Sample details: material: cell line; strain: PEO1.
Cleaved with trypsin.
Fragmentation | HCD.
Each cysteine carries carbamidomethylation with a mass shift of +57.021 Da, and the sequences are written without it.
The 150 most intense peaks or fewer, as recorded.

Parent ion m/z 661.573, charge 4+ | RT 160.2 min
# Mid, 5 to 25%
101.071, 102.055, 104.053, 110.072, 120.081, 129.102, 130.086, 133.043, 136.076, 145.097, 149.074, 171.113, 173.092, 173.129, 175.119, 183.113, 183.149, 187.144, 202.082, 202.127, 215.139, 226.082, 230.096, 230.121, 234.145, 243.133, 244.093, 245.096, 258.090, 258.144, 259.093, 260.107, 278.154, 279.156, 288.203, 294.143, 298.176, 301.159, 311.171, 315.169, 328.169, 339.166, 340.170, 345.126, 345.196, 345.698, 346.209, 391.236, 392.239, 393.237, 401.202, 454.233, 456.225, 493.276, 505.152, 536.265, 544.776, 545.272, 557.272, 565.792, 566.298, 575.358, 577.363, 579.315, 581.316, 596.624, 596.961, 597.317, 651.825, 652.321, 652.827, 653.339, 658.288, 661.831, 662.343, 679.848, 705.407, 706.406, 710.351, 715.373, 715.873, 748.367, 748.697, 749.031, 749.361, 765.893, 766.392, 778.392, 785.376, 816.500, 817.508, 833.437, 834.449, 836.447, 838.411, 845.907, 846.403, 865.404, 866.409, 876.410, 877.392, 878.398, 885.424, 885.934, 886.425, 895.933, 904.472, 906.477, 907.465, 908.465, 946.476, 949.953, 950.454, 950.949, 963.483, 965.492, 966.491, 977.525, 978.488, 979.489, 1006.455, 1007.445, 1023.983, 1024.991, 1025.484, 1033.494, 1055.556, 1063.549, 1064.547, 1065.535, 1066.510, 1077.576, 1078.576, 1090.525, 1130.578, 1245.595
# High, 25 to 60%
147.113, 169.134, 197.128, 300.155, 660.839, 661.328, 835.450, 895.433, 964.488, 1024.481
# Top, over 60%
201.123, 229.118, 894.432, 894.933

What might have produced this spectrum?
DLATPVMQPCTALDSHKELNTSSK
Certainty: firm

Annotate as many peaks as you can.
101.071: imm Q, 102.055: imm E, 104.053: imm M, 110.072: imm H, 129.102: y1-18, 130.086: y1-17, 133.043: imm C(cam), 145.097: int AT-28, 147.113: y1, 169.134: int PV-28, 173.092: int AT, 197.128: int PV, 201.123: a2, 202.127: a2 13C, 215.139: int EL-28, 229.118: b2, 230.096: int PC-28, 230.121: b2 13C, 234.145: y2, 243.133: int EL, 258.090: int PC, 258.144: int KE, 260.107: int MQ, 298.176: int TPV, 300.155: b3, 301.159: b3 13C, 328.169: int PVM, 401.202: b4, 456.225: int PVMQ, 536.265: y5, 565.792: y10^2+, 566.298: y10^2+ 13C, 579.315: b6-18, 596.624: y16^3+, 596.961: y16^3+ 13C, 658.288: int PCTALD, 679.848: y12^2+, 710.351: b7-18, 715.373: y13^2+, 715.873: y13^2+ 13C, 748.367: y20^3+, 748.697: y20^3+ 13C, 749.031: y20^3+ 13C2, 749.361: y20^3+ 13C3, 765.893: y14^2+, 766.392: y14^2+ 13C, 778.392: y7, 838.411: b8-18, 845.907: y15^2+, 846.403: y15^2+ 13C, 885.424: y16-18^2+, 885.934: y16-18^2+ 13C, 894.432: y16^2+, 894.933: y16^2+ 13C, 895.433: y16^2+ 13C2, 895.933: y16^2+ 13C3, 949.953: y17-17^2+, 950.454: y17-17^2+ 13C, 950.949: y17-17^2+ 13C2, 1023.983: y18^2+, 1024.481: y18^2+ 13C, 1024.991: y18^2+ 13C2, 1025.484: y18^2+ 13C3, 1130.578: y10, 1245.595: y11

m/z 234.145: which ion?
m/z: 234.145 | Ion: y2 | Description: the last 2 residues (SK), charge 1+

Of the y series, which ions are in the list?
y1, y2, y5, y7, y10, y11, y12, y13, y14, y15, y16, y18 and y20.

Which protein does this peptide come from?
Gamma-taxilin (TXLNG, Q9NUQ3), residues 471 to 494.